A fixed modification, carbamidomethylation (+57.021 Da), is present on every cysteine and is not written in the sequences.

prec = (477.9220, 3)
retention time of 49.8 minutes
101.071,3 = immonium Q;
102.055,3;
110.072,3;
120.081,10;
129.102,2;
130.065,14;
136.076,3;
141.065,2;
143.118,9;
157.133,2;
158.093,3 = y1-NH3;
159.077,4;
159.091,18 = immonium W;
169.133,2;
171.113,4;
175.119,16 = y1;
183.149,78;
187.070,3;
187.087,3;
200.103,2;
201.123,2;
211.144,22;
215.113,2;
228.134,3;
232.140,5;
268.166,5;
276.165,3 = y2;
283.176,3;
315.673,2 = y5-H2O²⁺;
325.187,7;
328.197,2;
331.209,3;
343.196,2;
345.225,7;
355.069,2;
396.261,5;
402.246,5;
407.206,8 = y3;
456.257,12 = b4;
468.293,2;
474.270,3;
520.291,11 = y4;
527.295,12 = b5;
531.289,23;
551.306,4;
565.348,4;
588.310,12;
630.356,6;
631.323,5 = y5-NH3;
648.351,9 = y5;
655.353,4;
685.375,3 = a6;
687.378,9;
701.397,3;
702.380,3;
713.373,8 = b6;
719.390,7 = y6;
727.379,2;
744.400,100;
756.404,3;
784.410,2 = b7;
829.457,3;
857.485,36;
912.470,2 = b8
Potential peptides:
1. RIADAWAQLMTR [high]
Molecular formula: C62H102N20O17S | Matched intensity: 22% | Backbone bonds with an ion: 8 of 11 | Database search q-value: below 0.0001 | Source protein: Epoxide hydrolase (FRAAL3740, Q0RJC9) | Observed mass: 1430.744 Da | Order taken from the database: R1-D4
Further peaks fit a co-eluting peptide: AVGFVQGAIGEAVGR/3 at m/z 477.60, with b2 171.11, b3 228.13, y2 232.14, y3 331.21, y4 402.25, b5 474.27, y5 531.29, y6 588.31, y7 701.40, y9 829.46

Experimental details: The sample is from Frankia alni ACN14a. Cleaved with trypsin. Instrument of acquisition: Q Exactive.